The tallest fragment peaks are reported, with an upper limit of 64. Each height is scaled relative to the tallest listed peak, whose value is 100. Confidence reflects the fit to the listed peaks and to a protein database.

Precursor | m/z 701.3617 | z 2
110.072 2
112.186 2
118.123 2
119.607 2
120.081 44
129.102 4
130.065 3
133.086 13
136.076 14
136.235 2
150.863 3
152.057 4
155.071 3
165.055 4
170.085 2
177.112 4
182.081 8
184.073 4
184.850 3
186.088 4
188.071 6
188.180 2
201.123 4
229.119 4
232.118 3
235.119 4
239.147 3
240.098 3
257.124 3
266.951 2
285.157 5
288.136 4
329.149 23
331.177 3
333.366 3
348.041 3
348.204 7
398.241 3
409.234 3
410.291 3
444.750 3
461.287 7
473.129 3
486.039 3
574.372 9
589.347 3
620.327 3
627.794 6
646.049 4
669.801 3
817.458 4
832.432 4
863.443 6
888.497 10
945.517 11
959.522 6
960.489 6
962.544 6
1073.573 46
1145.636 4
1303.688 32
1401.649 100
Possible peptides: {"LPHLIQDAGQFY": 0.99}
Elemental formula: C66H96N16O18 | Precursor mass error: -0.0 ppm | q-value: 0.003 | Protein: DnaJ homolog subfamily C member 1 (DNAJC1, Q96KC8) | Protein's organism: Homo sapiens | Precursor neutral mass: 1400.709 Da | Stretches of unproven order: L1-H3, Q6-D7
Interpreted peaks: 182.081: y1 +Y, 329.149: y2 +F, 348.204: b3 +LPH, 461.287: b4 +L, 574.372: b5 +I, 817.458: b7 +QD, 409.234: b7 2+, 888.497: b8 +A, 444.750: b8 2+, 945.517: b9 +G, 1073.573: b10 +Q, 257.124: AGQ internal, 589.347: PHLIQ internal, 110.072: immonium H, 120.081: immonium F, 136.076: immonium Y

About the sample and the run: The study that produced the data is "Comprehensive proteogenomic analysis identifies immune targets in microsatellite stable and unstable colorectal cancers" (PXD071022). Species of origin: Homo sapiens. Sample details: material: primary tumor tissue (sigmoid colon); clinical group: colon adenocarcinoma; extract: HLA class I peptides (W6/32 immunoprecipitation). Enzyme: none (no digestion step). Analysis was carried out on Orbitrap Ascend.